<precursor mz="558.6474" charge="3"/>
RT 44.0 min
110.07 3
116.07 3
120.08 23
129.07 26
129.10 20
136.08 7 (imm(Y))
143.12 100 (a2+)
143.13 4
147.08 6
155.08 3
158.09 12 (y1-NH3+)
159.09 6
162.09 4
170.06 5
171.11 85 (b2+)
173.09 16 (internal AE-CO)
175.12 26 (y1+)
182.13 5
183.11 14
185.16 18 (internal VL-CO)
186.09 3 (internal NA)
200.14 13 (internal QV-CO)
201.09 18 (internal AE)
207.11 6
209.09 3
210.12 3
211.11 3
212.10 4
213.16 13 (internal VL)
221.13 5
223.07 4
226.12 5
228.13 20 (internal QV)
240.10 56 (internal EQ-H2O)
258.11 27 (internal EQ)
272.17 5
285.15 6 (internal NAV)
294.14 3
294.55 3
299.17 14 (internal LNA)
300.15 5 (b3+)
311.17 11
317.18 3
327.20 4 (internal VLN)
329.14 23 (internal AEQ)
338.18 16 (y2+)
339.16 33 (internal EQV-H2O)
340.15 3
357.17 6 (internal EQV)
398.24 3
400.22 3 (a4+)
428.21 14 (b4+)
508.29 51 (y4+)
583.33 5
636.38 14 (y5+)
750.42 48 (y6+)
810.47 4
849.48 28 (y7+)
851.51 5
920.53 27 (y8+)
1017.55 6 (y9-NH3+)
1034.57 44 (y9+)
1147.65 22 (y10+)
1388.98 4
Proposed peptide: VAEQVLNAVNKGLYR
Match probability: 0.99
Theoretical neutral mass: 1672.9261 Da
Precursor mass error: -3.4 ppm
Backbone bonds with an ion: 12 of 14
Species: Homo sapiens

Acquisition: Species: Homo sapiens. The protease here was trypsin. Fragmentation was carried out by HCD.